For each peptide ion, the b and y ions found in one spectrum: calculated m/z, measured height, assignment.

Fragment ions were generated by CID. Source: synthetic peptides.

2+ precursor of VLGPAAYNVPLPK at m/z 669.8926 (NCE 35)
213.160 2 b2
244.166 9 y2
270.181 2 b3
438.271 2 b5
454.302 27 y4
509.308 11 b6
535.306 40 y10++
553.371 5 y5
563.816 100 y11++
620.358 11 y12++
786.414 2 b8
830.477 29 y7
885.483 15 b9
901.514 12 y8
972.551 3 y9
1069.604 5 y10
1095.620 9 b11
1126.625 19 y11

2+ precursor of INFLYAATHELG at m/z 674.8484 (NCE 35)
228.134 3 b2
375.203 8 b3
455.225 4 y4
488.287 5 b4
516.269 6 b9++
556.273 8 y5
561.285 3 y10++
580.790 60 b10++
618.306 12 y11++
627.310 9 y6
637.332 100 b11++
651.350 6 b5
698.347 11 y7
722.387 5 b6
793.424 3 b7
861.410 18 y8
894.472 2 b8
974.494 6 y9
1031.531 5 b9
1121.563 7 y10
1160.573 40 b10

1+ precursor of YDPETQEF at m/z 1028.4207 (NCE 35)
423.187 3 y3
606.241 4 b5
734.299 27 b6
863.342 100 b7
865.357 1 y7

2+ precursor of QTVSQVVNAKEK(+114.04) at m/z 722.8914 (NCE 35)
230.114 4 b2
261.156 14 y1
329.182 3 b3
390.198 11 y2
416.214 6 b4
515.288 3 y8++
518.293 40 y3
528.296 3 b10++
544.273 4 b5
558.804 14 y9++
589.330 38 y4
592.817 1 b11++
608.338 19 y10++
643.341 10 b6
658.862 7 y11++
703.373 91 y5
742.409 6 b7
802.442 100 y6
856.452 6 b8
901.510 46 y7
927.489 8 b9
1029.569 9 y8
1055.584 7 b10
1116.601 27 y9
1184.627 12 b11
1215.669 8 y10

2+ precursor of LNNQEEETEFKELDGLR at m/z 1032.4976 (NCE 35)
342.177 2 b3
345.224 99 y3
460.251 19 y4
470.236 6 b4
489.274 2 y8++
553.796 3 y9++
573.336 44 y5
599.278 11 b5
668.841 3 y11++
681.812 1 b11++
702.378 77 y6
728.321 8 b6
733.362 4 y12++
746.334 4 b12++
797.883 3 y13++
802.876 1 b13++
830.473 61 y7
857.364 6 b7
860.389 4 b14++
861.913 6 y14++
888.900 6 b15++
918.934 81 y15++
945.442 4 b16++
958.411 14 b8
975.956 36 y16++
977.541 100 y8
1087.454 12 b9
1106.584 44 y9
1207.632 78 y10
1234.522 11 b10
1336.674 51 y11
1362.617 9 b11
1465.717 48 y12
1491.660 16 b12
1594.760 35 y13
1604.744 12 b13
1719.771 85 b14
1722.818 4 y14
1776.792 1 b15
1836.861 3 y15
1889.876 7 b16

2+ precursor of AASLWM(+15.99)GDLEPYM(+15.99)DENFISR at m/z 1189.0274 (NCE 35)
522.303 2 y4
636.346 3 y5
676.312 2 b6
765.389 4 y6
848.361 3 b8
880.416 6 y7
924.893 2 y15++
961.445 5 b9
1017.932 9 y16++
1027.451 6 y8
1074.474 3 y17++
1090.487 23 b10
1117.990 3 y18++
1287.567 100 y10
1350.604 2 b12
1416.610 19 y11
1497.639 2 b13
1529.694 8 y12
1612.666 1 b14
1644.721 2 y13
1701.742 11 y14
1848.778 4 y15

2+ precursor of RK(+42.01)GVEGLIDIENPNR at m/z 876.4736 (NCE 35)
327.214 2 b2
384.235 1 b3
386.215 6 y3
483.304 9 b4
500.258 30 y4
542.293 1 y9++
612.346 19 b5
629.300 3 y5
669.368 2 b6
732.396 2 b13++
742.384 91 y6
782.452 4 b7
789.418 2 b14++
798.423 1 y14++
857.411 6 y7
895.536 6 b8
970.495 4 y8
1010.563 100 b9
1083.579 1 y9
1123.647 6 b10
1140.601 21 y10
1252.690 31 b11
1269.643 3 y11
1366.733 17 b12
1425.733 5 y13
1577.828 4 b14
1595.839 6 y14

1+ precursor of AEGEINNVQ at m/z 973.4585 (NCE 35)
387.151 2 b4
474.231 10 y4
500.235 3 b5
587.315 6 y5
614.278 8 b6
728.321 8 b7
773.379 11 y7
827.389 100 b8

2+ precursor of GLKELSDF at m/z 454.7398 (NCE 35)
166.086 56 y1
171.113 18 b2
281.113 36 y2
299.208 8 b3
368.145 59 y3
372.200 12 b7++
426.229 9 y7++
428.250 6 b4
481.229 6 y4
541.334 100 b5
610.272 29 y5
628.366 39 b6
738.367 90 y6
743.393 94 b7

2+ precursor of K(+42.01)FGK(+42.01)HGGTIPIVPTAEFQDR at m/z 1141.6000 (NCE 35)
375.203 1 b3
545.308 3 b4
565.273 4 y4
682.367 11 b5
693.375 2 y12++
694.315 3 y5
739.389 5 b6
765.353 3 y6
796.410 3 b7
866.400 2 y7
869.450 5 y16++
897.458 8 b8
954.502 2 y17++
963.453 81 y8
983.013 10 y18++
1010.542 55 b9
1056.547 2 y19++
1062.521 20 y9
1107.595 1 b10
1175.605 2 y10
1220.679 15 b11
1272.658 100 y11
1319.747 43 b12
1385.742 9 y12
1486.790 4 y13
1543.812 6 y14
1588.885 2 b15
1600.833 17 y15
1717.927 3 b16
1737.892 7 y16

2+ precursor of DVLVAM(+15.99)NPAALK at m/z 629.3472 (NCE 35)
215.103 11 b2
260.197 7 y2
328.187 35 b3
331.234 6 y3
380.705 1 y7++
416.223 5 y8++
427.255 28 b4
465.758 9 y9++
498.292 13 b5
499.324 13 y5
522.299 55 y10++
571.834 3 y11++
613.367 20 y6
645.328 10 b6
759.371 7 b7
760.402 33 y7
831.439 100 y8
856.423 1 b8
927.460 7 b9
930.508 37 y9
998.498 14 b10
1043.592 6 y10
1111.582 24 b11